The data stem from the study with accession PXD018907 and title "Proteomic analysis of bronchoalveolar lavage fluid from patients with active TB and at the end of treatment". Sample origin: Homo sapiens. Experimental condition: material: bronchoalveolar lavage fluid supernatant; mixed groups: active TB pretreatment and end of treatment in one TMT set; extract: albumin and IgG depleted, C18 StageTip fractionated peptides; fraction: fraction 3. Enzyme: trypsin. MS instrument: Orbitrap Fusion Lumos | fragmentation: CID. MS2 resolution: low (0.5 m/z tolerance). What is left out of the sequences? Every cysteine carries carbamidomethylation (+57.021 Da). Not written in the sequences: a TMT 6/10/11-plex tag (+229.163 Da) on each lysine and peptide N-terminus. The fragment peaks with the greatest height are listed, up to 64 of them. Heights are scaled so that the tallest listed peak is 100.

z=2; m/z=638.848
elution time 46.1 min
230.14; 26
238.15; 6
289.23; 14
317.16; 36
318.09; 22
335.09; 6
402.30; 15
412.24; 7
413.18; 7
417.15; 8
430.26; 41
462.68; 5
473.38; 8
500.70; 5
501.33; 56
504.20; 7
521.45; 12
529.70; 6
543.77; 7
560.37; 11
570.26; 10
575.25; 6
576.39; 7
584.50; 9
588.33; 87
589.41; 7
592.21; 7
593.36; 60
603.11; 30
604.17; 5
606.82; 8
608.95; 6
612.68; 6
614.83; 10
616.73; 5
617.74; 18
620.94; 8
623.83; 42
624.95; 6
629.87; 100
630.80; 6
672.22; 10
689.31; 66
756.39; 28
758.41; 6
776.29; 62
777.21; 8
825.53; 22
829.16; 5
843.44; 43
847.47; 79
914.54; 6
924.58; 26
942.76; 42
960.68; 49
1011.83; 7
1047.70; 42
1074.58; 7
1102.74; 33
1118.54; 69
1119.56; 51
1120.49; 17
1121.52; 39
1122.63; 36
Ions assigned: 335.09 (y2 +CR), 592.21 (y5 +ASV), 689.31 (y6 +P), 776.29 (y7 +S), 847.47 (y8 +A), 317.16 (b1 +S), 430.26 (b2 +L), 501.33 (b3 +A), 588.33 (b4 +S), 756.39 (b6 +PA), 843.44 (b7 +S), 417.15 (y3-NH3), 504.20 (y4-NH3), 575.25 (y5-NH3), 672.22 (y6-NH3), 758.41 (y7-H2O), 412.24 (b2-H2O), 570.26 (b4-H2O), 825.53 (b7-H2O), 924.58 (b8-H2O), 289.23 (a1), 402.30 (a2), 473.38 (a3), 560.37 (a4), 914.54 (a8), 1074.58 (a9), 629.87 (prec-H2O²⁺), 589.41 (b4 iso1), 777.21 (y7 iso1)
Top hit: SLASPASVCR (confident, 99%)
Modifications: only the fixed ones | Chemical formula: C50[13C]4H94N15[15N]O17S | Calculated mass: 1275.6808 Da | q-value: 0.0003 | From protein: Leukotriene A-4 hydrolase (LTA4H, P09960) | Residues: 9-18 | Observed mass: 1275.681 Da | Cleavage: one end was not made by the enzyme